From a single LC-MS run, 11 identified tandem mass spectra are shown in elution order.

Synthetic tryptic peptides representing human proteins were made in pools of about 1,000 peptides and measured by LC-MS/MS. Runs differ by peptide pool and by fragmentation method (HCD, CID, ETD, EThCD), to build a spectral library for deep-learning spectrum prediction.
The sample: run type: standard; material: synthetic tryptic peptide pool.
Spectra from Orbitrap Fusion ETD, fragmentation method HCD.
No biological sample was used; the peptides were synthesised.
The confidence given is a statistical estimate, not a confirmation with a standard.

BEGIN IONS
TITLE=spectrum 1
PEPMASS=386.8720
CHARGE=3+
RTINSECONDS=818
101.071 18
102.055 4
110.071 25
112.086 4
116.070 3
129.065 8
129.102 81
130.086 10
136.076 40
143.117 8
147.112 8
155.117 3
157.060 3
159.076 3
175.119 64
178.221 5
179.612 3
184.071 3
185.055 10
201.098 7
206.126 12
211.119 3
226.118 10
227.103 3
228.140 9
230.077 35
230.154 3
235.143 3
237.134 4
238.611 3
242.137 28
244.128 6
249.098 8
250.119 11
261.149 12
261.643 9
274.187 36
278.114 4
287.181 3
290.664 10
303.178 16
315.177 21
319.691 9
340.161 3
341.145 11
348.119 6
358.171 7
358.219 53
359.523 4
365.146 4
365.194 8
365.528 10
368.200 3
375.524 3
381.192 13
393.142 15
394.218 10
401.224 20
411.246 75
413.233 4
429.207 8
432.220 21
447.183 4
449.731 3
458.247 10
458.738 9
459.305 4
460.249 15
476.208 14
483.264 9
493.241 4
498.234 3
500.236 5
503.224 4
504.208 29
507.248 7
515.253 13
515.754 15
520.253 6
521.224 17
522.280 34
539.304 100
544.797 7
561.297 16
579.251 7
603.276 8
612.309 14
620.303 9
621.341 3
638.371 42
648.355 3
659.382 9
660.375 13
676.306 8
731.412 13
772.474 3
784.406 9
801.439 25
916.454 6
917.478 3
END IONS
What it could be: {"KN[+0.9840]NYVQHVR": "strong", "KNN[+0.9840]YVQHVR": "very weak"}
Localization is not certain.
Calculated mass: 1157.5942 Da; Residues whose order the peaks leave open: none
Marked peaks for the first candidate: 539.304 = y4; 411.246 = y3; 175.119 = y1; 638.371 = y5; 136.076 = immonium Y; 274.187 = y2; 230.077 = int N[+0.9840]N; 522.280 = y4-NH3; 504.208 = b4-NH3; 801.439 = y6; 110.071 = immonium H; 401.224 = y6++; 101.071 = immonium Q; 393.142 = int N[+0.9840]NY; 515.754 = y8++; 381.192 = precursor-NH3+++; 206.126 = y3++; 250.119 = int NY-CO; 341.145 = b3-NH3; 458.247 = y7++; 394.218 = y3-NH3; 226.118 = b2-H2O; 620.303 = b5; 784.406 = y6-NH3; 319.691 = y5++; 261.643 = y4-NH3++; 603.276 = b5-NH3; 365.194 = int VQH; 358.171 = b3; 507.248 = y8-NH3++; 244.128 = b2; 503.224 = b4-H2O; 237.134 = int HV; 112.086 = immonium R-NH3; 278.114 = int NY; 621.341 = y5-NH3; 449.731 = y7-NH3++; 340.161 = b3-H2O; 227.103 = b2-NH3

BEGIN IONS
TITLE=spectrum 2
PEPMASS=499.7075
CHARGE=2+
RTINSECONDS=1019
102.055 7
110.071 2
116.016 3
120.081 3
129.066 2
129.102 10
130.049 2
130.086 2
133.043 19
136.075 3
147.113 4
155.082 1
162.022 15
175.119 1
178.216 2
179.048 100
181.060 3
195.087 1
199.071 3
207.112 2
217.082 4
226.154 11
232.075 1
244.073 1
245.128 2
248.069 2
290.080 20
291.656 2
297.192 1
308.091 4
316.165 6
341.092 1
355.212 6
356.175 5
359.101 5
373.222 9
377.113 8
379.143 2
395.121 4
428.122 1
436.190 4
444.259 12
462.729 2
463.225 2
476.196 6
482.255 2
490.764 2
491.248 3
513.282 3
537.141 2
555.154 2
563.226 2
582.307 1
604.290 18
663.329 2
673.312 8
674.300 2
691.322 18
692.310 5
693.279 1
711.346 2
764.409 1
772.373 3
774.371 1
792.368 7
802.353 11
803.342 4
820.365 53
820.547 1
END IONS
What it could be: {"KPFAC[+57.0215]SEC[+57.0215]": "very strong"}
Calculated mass: 997.3997 Da; Cleavage: one end was not made by the enzyme; Residues whose order the peaks leave open: K1-P2
Marked peaks: 179.048 = y1; 820.365 = b7; 290.080 = y2-H2O; 133.043 = immonium C(cam); 691.322 = b6; 604.290 = b5; 444.259 = b4; 802.353 = b7-H2O; 226.154 = b2; 373.222 = b3; 377.113 = y3-H2O; 673.312 = b6-H2O; 792.368 = a7; 102.055 = immonium E; 355.212 = b3-H2O; 476.196 = int PFAC[+57.0215]; 316.165 = int PFA; 803.342 = b7-NH3; 308.091 = y2; 395.121 = y3; 217.082 = int SE; 199.071 = int SE-H2O; 120.081 = immonium F; 555.154 = y4; 379.143 = int FAC[+57.0215]; 674.300 = b6-NH3; 663.329 = a6; 537.141 = y4-H2O; 563.226 = int PFAC[+57.0215]S; 245.128 = int PF; 248.069 = int C[+57.0215]S; 232.075 = int AC[+57.0215]

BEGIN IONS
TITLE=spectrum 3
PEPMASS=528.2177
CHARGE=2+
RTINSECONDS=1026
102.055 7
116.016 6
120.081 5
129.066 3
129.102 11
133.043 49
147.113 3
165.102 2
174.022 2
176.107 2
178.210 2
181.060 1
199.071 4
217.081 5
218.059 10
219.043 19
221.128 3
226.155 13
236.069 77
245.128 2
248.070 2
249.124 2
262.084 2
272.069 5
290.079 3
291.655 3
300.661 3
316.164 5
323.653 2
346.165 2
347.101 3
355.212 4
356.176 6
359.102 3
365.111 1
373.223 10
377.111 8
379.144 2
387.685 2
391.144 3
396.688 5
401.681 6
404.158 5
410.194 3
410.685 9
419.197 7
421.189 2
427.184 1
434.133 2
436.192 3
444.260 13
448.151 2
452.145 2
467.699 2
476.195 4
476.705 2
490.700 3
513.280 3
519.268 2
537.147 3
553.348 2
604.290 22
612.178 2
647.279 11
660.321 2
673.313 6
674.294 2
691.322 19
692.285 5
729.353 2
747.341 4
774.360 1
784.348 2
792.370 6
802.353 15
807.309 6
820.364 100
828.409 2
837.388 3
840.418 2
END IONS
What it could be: {"KPFAC[+57.0215]SEC[+57.0215]G": "very strong"}
Calculated mass: 1054.4212 Da; Cleavage: one end was not made by the enzyme; Residues whose order the peaks leave open: K1-P2
Marked peaks: 820.364 = b7; 236.069 = y2; 133.043 = immonium C(cam); 604.290 = b5; 691.322 = b6; 802.353 = b7-H2O; 444.260 = b4; 226.155 = b2; 373.223 = b3; 218.059 = y2-H2O; 410.685 = b7++; 377.111 = int C[+57.0215]SE; 102.055 = immonium E; 792.370 = a7; 673.313 = b6-H2O; 401.681 = b7-H2O++; 217.081 = int SE; 272.069 = int EC[+57.0215]-H2O; 316.164 = int PFA; 120.081 = immonium F; 199.071 = int SE-H2O; 476.195 = int PFAC[+57.0215]; 355.212 = b3-H2O; 290.079 = int EC[+57.0215]; 490.700 = b8++; 347.101 = y3-H2O; 359.102 = int C[+57.0215]SE-H2O; 537.147 = int C[+57.0215]SEC[+57.0215]; 245.128 = int PF; 612.178 = y5; 346.165 = b6++; 448.151 = int AC[+57.0215]SE; 674.294 = b6-NH3; 379.144 = int FAC[+57.0215]; 248.070 = int C[+57.0215]S; 434.133 = y4-H2O; 452.145 = y4; 262.084 = int EC[+57.0215]-CO; 365.111 = y3

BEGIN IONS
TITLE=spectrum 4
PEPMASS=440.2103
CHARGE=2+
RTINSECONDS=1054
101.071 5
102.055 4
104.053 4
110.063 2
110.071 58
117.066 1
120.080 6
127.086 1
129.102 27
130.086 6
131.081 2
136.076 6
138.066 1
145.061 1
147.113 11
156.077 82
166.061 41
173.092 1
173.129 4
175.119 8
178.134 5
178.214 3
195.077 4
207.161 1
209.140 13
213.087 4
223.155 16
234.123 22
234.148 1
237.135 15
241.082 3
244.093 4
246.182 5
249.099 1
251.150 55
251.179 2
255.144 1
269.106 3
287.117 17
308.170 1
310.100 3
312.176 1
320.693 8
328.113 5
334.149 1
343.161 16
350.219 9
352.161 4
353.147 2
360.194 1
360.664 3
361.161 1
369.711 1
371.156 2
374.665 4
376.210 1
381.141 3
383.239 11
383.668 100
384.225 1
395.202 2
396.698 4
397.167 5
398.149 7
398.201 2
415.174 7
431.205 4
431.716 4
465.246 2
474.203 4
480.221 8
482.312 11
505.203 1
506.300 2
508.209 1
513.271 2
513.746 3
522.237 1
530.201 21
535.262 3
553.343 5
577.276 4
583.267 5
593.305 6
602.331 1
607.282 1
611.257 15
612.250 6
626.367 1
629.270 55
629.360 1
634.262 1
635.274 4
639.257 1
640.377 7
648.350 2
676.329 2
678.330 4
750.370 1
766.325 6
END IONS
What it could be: {"IHVDQMH": "very strong"}
Calculated mass: 878.4069 Da; Cleavage: one end was not made by the enzyme; Residues whose order the peaks leave open: none
Marked peaks: 383.668 = y6++; 156.077 = y1; 110.071 = immonium H; 629.270 = y5; 251.150 = b2; 530.201 = y4; 287.117 = y2; 343.161 = int VDQ; 223.155 = a2; 611.257 = y5-H2O; 237.135 = int HV; 209.140 = int HV-CO; 350.219 = b3; 480.221 = int HVDQ; 398.149 = y3-NH3; 415.174 = y3; 593.305 = b5; 612.250 = y5-NH3; 766.325 = y6; 101.071 = immonium Q; 397.167 = y3-H2O; 104.053 = immonium M; 352.161 = int HVD; 431.205 = precursor-H2O++; 244.093 = int DQ; 474.203 = int VDQM; 374.665 = y6-H2O++; 269.106 = y2-H2O; 465.246 = b4; 138.066 = y1-H2O

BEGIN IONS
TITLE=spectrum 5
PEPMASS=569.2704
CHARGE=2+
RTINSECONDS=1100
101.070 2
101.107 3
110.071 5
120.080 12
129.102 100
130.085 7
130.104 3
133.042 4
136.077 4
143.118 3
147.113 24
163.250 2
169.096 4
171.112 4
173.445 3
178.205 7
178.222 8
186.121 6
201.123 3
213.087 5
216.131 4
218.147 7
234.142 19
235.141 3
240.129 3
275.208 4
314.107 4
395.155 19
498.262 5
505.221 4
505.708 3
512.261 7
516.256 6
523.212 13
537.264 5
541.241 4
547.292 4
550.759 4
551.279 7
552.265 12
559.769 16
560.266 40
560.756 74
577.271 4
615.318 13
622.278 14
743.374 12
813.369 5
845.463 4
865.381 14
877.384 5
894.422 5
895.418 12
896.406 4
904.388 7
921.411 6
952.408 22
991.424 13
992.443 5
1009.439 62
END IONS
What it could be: {"KGSGWVQ[+0.9840]C[+57.0215]SK": "very strong"}
Calculated mass: 1136.5284 Da; Residues whose order the peaks leave open: G4-W5, Q7-C8
Marked peaks: 129.102 = y1-H2O; 560.756 = precursor-NH3++; 1009.439 = y9; 560.266 = precursor-H2O++; 147.113 = y1; 952.408 = y8; 234.142 = y2; 622.278 = y5; 865.381 = y7; 615.318 = b6; 991.424 = b9; 523.212 = y4; 904.388 = b8; 130.085 = y1-NH3; 186.121 = b2; 516.256 = b5; 992.443 = b9 isotope; 169.096 = b2-NH3; 505.221 = y9++; 216.131 = y2-H2O; 133.042 = immonium C(cam); 235.141 = y2 isotope; 130.104 = y1-H2O isotope; 101.107 = a1

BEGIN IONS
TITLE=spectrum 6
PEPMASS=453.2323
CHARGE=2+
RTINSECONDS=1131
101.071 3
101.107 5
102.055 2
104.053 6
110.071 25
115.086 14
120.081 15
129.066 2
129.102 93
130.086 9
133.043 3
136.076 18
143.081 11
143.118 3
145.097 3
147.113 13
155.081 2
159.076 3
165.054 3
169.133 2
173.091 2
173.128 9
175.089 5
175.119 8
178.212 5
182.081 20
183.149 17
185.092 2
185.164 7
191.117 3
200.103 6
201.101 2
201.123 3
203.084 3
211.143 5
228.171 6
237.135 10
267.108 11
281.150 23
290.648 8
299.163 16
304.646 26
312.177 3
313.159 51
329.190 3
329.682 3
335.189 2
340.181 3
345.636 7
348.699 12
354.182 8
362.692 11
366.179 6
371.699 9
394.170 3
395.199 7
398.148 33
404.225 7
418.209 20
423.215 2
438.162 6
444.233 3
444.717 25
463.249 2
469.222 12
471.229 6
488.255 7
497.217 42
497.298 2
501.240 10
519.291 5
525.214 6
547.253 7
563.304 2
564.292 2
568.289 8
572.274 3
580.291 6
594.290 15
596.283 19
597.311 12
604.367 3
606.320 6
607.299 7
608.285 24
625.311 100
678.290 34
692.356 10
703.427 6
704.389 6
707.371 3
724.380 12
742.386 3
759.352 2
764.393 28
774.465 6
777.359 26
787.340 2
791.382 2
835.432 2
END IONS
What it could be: {"KVMEHVY": "very strong"}
Calculated mass: 904.4477 Da; Cleavage: one end was not made by the enzyme; Residues whose order the peaks leave open: none
Marked peaks: 625.311 = b5; 313.159 = b5++; 497.217 = int VMEH; 678.290 = y5; 398.148 = int MEH; 304.646 = b5-NH3++; 777.359 = y6; 444.717 = precursor-NH3++; 110.071 = immonium H; 608.285 = b5-NH3; 281.150 = y2; 182.081 = y1; 418.209 = y3; 136.076 = immonium Y; 724.380 = b6; 597.311 = a5; 267.108 = int EH; 362.692 = b6++; 237.135 = int HV; 354.182 = b6-NH3++; 607.299 = b5-H2O; 488.255 = b4; 547.253 = y4; 104.053 = immonium M; 366.179 = int EHV; 471.229 = b4-NH3; 228.171 = b2; 211.143 = b2-NH3; 101.107 = a1; 102.055 = immonium E; 759.352 = y6-H2O

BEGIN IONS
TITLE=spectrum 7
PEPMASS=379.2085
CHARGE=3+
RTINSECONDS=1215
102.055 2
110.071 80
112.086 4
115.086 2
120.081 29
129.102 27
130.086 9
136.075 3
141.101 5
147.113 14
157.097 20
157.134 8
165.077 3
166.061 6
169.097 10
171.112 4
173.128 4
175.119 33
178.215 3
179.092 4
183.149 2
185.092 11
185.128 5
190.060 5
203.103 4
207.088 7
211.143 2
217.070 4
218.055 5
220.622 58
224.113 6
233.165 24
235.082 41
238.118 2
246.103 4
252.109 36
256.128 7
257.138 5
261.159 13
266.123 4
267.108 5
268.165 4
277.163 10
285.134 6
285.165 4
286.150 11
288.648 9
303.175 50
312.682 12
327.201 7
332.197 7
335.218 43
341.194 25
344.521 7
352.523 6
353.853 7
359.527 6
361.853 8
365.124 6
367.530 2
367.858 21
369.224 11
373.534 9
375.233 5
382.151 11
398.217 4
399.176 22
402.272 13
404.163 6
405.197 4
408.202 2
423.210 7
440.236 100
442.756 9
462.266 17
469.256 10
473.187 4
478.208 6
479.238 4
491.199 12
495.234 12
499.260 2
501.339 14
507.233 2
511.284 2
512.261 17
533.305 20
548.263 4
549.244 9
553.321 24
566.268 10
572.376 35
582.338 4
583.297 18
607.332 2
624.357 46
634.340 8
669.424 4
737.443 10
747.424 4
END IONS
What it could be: {"NHFLAIHQR": "very strong"}
Calculated mass: 1134.6047 Da; Cleavage: one end was not made by the enzyme; Residues whose order the peaks leave open: none
Marked peaks: 440.236 = y3; 110.071 = immonium H; 220.622 = y3++; 303.175 = y2; 624.357 = y5; 235.082 = b2-NH3; 252.109 = b2; 175.119 = y1; 120.081 = immonium F; 341.194 = y8+++; 553.321 = y4; 233.165 = int FL-CO; 399.176 = b3; 583.297 = b5; 512.261 = b4; 261.159 = int FL; 312.682 = y5++; 495.234 = b4-NH3; 286.150 = y2-NH3; 369.224 = y6++; 382.151 = b3-NH3; 737.443 = y6; 277.163 = y4++; 566.268 = b5-NH3; 469.256 = int HFLA; 373.534 = precursor-NH3+++; 442.756 = y7++; 157.134 = int LA-CO; 332.197 = int FLA; 423.210 = y3-NH3; 285.134 = int HF; 224.113 = a2; 257.138 = int HF-CO; 185.128 = int LA; 266.123 = int HQ; 285.165 = y2-H2O; 112.086 = immonium R-NH3; 398.217 = int HFL; 511.284 = y8++; 607.332 = y5-NH3

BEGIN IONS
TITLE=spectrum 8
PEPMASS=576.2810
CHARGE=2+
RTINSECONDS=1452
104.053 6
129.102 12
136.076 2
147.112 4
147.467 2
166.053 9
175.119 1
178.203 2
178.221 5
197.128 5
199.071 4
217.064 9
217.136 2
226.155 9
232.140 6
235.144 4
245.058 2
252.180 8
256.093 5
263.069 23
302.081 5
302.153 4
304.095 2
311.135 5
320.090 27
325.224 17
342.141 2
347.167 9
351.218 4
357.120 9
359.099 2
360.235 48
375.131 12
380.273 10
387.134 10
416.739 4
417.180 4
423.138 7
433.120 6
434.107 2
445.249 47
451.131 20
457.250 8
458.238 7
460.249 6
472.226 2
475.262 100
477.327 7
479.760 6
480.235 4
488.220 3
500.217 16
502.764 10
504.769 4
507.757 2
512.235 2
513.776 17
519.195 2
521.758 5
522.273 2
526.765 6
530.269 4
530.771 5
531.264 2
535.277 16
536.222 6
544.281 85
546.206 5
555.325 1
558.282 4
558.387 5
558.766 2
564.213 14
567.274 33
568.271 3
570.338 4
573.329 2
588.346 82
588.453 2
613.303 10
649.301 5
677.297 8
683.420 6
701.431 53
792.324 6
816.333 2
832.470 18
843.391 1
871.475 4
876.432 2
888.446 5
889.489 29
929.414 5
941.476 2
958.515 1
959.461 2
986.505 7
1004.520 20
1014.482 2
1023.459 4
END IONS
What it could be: {"M[+15.9949]N[+0.9840]GMLLN[+0.9840]GRK": "very strong"}
Calculated mass: 1150.5475 Da; Residues whose order the peaks leave open: G8-R9
Marked peaks: 475.262 = y4; 544.281 = precursor-CH4SO++; 588.346 = y5; 701.431 = y6; 360.235 = y3; 445.249 = y8++; 567.274 = precursor-H2O++; 889.489 = y8; 320.090 = b3; 263.069 = b2; 451.131 = b4; 1004.520 = y9; 832.470 = y7; 500.217 = b5-CH4SO; 564.213 = b5; 129.102 = y1-H2O; 613.303 = b6-CH4SO; 502.764 = y9++; 387.134 = b4-CH4SO; 677.297 = b6; 457.250 = y4-H2O; 423.138 = a4; 458.238 = y4-NH3; 433.120 = b4-H2O; 536.222 = a5; 792.324 = b7; 104.053 = immonium M; 546.206 = b5-H2O; 649.301 = a6; 302.081 = b3-H2O; 256.093 = b3-CH4SO; 199.071 = b2-CH4SO; 351.218 = y6++; 302.153 = int GML; 147.112 = y1; 416.739 = y7++; 417.180 = int N[+0.9840]GML; 304.095 = int N[+0.9840]GM; 434.107 = b4-NH3; 245.058 = b2-H2O

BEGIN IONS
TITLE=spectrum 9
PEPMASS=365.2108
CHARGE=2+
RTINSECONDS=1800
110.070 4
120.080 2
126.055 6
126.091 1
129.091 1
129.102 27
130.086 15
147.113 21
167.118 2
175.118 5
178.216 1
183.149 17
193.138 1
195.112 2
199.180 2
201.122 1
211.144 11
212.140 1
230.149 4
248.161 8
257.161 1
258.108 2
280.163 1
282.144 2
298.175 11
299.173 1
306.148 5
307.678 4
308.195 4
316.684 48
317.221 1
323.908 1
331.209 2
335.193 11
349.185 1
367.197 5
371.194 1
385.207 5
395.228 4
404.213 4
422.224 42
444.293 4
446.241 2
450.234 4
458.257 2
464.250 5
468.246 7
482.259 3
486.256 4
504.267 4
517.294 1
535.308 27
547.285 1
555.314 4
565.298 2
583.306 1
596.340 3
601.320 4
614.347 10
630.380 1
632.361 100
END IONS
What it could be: {"PPLSSTK": "very strong"}
Calculated mass: 728.4069 Da; Cleavage: one end was not made by the enzyme; Residues whose order the peaks leave open: none
Marked peaks: 632.361 = y6; 316.684 = y6++; 422.224 = y4; 129.102 = y1-H2O; 535.308 = y5; 147.113 = y1; 183.149 = int PL-CO; 130.086 = y1-NH3; 211.144 = int PL; 335.193 = y3; 298.175 = int PLS; 614.347 = y6-H2O; 248.161 = y2; 464.250 = b5-H2O; 385.207 = int PLSS; 404.213 = y4-H2O; 395.228 = b4; 555.314 = a6; 308.195 = b3; 307.678 = y6-H2O++; 230.149 = y2-H2O; 486.256 = int PLSST; 482.259 = b5; 167.118 = a2; 565.298 = b6-H2O; 195.112 = b2; 517.294 = y5-H2O; 280.163 = int PLS-H2O; 201.122 = int LS; 299.173 = int PLS isotope; 583.306 = b6

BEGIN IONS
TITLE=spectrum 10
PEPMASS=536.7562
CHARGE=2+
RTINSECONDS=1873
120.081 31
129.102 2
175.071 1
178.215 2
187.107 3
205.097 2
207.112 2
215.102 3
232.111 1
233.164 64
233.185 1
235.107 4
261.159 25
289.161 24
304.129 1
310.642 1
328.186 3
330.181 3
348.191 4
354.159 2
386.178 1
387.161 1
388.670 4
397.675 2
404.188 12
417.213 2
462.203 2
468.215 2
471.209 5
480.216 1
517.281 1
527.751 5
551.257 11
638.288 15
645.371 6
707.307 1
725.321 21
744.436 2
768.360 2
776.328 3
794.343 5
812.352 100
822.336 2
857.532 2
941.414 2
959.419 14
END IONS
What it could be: {"LFSSSFN[+0.9840]GGR": "very strong"}
Calculated mass: 1071.4985 Da; Residues whose order the peaks leave open: G8-R10
Marked peaks: 812.352 = y8; 233.164 = a2; 120.081 = immonium F; 261.159 = b2; 289.161 = y3; 725.321 = y7; 638.288 = y6; 959.419 = y9; 404.188 = y4; 551.257 = y5; 471.209 = y9-H2O++; 794.343 = y8-H2O; 527.751 = precursor-H2O++; 348.191 = b3; 235.107 = int FS; 330.181 = b3-H2O; 941.414 = y9-H2O; 354.159 = y7-H2O++; 207.112 = int FS-CO; 397.675 = y8-H2O++; 417.213 = b4-H2O; 175.071 = int SS; 310.642 = y6-H2O++; 707.307 = y7-H2O; 387.161 = y4-NH3; 480.216 = y9++; 386.178 = y4-H2O

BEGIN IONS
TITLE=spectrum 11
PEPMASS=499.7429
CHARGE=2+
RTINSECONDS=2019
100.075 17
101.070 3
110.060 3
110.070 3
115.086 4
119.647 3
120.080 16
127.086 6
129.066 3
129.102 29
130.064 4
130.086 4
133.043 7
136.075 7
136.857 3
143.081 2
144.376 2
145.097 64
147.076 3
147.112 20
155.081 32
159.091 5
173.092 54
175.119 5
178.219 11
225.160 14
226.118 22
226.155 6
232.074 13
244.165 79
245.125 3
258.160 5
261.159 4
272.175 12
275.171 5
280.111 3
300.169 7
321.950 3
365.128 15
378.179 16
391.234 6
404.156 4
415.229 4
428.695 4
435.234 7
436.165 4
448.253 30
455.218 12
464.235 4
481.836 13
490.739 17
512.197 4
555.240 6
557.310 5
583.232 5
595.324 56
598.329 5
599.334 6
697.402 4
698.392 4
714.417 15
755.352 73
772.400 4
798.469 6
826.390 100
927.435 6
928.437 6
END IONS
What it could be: {"ATAC[+57.0215]FGFPK": "very strong"}
Calculated mass: 997.4691 Da; Cleavage: one end was not made by the enzyme; Residues whose order the peaks leave open: none
Marked peaks: 826.390 = y7; 244.165 = y2; 755.352 = y6; 145.097 = a2; 595.324 = y5; 173.092 = b2; 155.081 = b2-H2O; 448.253 = y4; 129.102 = y1-H2O; 226.118 = b3-H2O; 147.112 = y1; 490.739 = precursor-H2O++; 378.179 = y6++; 120.080 = immonium F; 365.128 = int C[+57.0215]FG; 232.074 = int AC[+57.0215]; 455.218 = y8-H2O++; 133.043 = immonium C(cam); 226.155 = y2-H2O; 391.234 = y3; 928.437 = y8 isotope; 927.435 = y8; 436.165 = int AC[+57.0215]FG; 130.086 = y1-NH3; 512.197 = int C[+57.0215]FGF; 404.156 = b4; 245.125 = int FP